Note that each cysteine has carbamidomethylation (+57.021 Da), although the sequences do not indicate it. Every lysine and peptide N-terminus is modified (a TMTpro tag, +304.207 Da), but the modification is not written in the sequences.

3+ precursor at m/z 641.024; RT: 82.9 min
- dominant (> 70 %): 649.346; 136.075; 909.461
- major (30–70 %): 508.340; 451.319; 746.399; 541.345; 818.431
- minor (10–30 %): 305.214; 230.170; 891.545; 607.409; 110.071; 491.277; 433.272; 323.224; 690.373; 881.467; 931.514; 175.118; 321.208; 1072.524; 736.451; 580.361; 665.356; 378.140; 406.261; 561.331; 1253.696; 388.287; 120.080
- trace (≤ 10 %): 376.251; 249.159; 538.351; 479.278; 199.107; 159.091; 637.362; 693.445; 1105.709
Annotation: Y immonium at 136.075; intact tag at 305.214; b1 at 376.251; y1 at 451.319; y2 at 508.340; y3 at 607.409; b4 at 649.346; y4 at 736.451; b5 at 746.399; a6 at 881.467; b6 at 909.461; b7 at 1072.524
Putative peptide: ATGDPYYLEVGK
Match confidence: 0.99
Alternatives: none
Theoretical neutral mass: 1920.0490 Da
Matched intensity: 56%
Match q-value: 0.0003
Further peaks fit a co-eluting peptide: QQEQLVPTLEK, charge 3, m/z 641.05; its peaks: b2 at 561.331; y2 at 580.361; b3 at 690.373; y3 at 693.445; b4 at 818.431; y5 at 891.545; b5 at 931.514

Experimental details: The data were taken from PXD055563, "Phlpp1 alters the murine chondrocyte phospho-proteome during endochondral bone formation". The sample derives from Mus musculus. Conditions of this sample: material: chondrocytes; extract: total protein (unenriched); fraction: 02. Proteolysis was carried out with trypsin. Instrument | Orbitrap Fusion Lumos.